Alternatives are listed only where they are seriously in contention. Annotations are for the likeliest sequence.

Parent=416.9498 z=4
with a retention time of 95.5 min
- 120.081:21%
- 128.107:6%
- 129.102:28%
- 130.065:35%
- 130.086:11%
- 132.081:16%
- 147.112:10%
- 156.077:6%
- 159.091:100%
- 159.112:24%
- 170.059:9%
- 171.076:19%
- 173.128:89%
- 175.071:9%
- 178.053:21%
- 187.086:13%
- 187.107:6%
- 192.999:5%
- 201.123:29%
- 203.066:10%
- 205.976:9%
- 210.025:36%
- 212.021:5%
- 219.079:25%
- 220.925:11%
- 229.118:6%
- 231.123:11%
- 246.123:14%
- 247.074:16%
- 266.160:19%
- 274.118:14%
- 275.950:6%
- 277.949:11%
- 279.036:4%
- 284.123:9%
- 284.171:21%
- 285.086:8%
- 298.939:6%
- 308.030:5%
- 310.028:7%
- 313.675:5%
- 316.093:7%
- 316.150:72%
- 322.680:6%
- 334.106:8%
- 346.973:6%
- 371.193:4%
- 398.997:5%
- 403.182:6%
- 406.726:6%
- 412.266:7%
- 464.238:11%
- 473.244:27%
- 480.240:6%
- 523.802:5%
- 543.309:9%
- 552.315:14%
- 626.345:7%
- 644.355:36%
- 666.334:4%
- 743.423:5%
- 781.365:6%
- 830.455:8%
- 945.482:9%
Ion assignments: 147.112 y1 +K, 284.171 y2 +H, 412.266 y3 +K, 543.309 y4 +M, 644.355 y5 +T, 322.680 y5(2+), 743.423 y6 +V, 830.455 y7 +S, 945.482 y8 +D, 473.244 y8(2+), 201.123 b2 +SI, 316.150 b3 +D, 129.102 y1-18, 130.086 y1-17, 266.160 y2-18, 626.345 y5-18, 313.675 y5-18(2+), 406.726 y7-18(2+), 464.238 y8-18(2+), 173.128 a2, 159.112 internal SV-28, 175.071 internal DS-28, 187.107 internal SV, 203.066 internal DS, 219.079 internal MS, 229.118 internal ID, 246.123 internal SW-28, 247.074 internal DM, 274.118 internal SW, 316.093 internal DMS-18, 334.106 internal DMS, 403.182 internal DSVT, 159.091 immonium W
Leading candidate: SIDMSWDSVTMKHK [99%]
PTMs: none
Theoretical neutral mass: 1663.7698 Da
Matched intensity: 66%
Bonds covered: 10 of 13
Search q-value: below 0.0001
Precursor neutral mass: 1663.770 Da

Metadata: The study covers Homo sapiens and Mus musculus. Enzyme used for proteolysis: trypsin. Instrument | Q Exactive.